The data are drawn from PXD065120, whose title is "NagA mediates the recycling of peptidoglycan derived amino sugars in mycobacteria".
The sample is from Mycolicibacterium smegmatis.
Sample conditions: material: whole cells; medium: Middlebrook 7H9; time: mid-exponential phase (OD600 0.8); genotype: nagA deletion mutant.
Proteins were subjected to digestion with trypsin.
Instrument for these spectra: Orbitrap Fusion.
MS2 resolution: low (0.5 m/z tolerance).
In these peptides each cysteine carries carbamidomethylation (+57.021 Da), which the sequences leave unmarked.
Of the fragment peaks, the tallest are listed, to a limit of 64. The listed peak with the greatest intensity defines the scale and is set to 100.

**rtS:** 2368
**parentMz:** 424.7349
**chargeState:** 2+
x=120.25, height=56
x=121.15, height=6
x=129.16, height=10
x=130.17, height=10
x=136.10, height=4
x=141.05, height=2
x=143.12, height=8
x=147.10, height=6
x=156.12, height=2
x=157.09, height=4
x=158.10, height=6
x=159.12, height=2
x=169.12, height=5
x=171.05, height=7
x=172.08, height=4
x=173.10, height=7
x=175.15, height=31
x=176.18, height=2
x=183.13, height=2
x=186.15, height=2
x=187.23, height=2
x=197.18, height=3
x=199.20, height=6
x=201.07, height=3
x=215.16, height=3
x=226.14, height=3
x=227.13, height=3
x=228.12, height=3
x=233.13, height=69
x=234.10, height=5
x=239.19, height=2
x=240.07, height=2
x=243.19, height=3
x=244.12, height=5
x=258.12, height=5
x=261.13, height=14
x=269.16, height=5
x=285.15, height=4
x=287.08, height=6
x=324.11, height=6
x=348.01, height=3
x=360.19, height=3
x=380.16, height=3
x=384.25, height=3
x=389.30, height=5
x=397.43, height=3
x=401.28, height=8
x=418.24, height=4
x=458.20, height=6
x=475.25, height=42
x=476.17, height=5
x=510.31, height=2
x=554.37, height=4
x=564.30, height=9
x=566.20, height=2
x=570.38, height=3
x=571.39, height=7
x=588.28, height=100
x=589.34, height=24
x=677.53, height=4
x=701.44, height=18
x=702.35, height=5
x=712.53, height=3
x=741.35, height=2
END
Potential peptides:
#1 FLLGNER, 99%
PTMs: none
Intensity explained: 59%
Bond coverage: 5 of 6
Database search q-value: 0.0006
From protein: Acyl-CoA dehydrogenase (MSMEI_6339, I7FN87)
Species: Mycolicibacterium smegmatis
Residues the ladder does not order: N5-E6
Ions assigned: 175.15 y1, 418.24 y3, 475.25 y4, 588.28 y5, 701.44 y6, 261.13 b2, 157.09 y1-H2O, 158.10 y1-NH3, 401.28 y3-NH3, 458.20 y4-NH3, 570.38 y5-H2O, 571.39 y5-NH3, 243.19 b2-H2O, 233.13 a2, 476.17 y4 13C, 589.34 y5 13C, 702.35 y6 13C